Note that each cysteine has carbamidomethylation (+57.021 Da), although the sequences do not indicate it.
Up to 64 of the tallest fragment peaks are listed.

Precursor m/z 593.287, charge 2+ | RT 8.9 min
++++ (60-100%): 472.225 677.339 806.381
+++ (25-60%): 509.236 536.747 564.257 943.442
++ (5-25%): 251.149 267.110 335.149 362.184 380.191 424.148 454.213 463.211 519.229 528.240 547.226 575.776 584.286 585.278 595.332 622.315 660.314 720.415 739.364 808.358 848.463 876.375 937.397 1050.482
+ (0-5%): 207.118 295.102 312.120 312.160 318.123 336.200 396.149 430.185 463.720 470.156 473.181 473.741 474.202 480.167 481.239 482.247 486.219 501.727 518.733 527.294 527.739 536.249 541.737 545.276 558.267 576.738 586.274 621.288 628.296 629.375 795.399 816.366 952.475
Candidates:
* LEHEITQCR: 99%
PTMs: only the fixed ones
Calculated mass: 1184.5608 Da
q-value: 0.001
Measured neutral mass: 1184.559 Da
Assigned peaks: internal-EH at 267.110, y2-17 at 318.123, y2 at 335.149, b6^2 at 362.184, b3 at 380.191, internal-EHE at 396.149, y3 at 463.211, y7^2 at 472.225, a4 at 481.239, b4 at 509.236, y8-18^2 at 527.739, y8-18^2 M+1 at 528.240, y8^2 at 536.747, y4-17 at 547.226, y4 at 564.257, precursor-18^2 at 584.286, b5 at 622.315, y5-17 at 660.314, y5 at 677.339, y6 at 806.381, y7 at 943.442

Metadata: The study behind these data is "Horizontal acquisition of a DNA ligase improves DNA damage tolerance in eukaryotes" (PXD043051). The analysed material came from Adineta vaga. The sample: material: whole animal soluble protein extract. The digest was prepared with trypsin. Spectra from timsTOF Pro.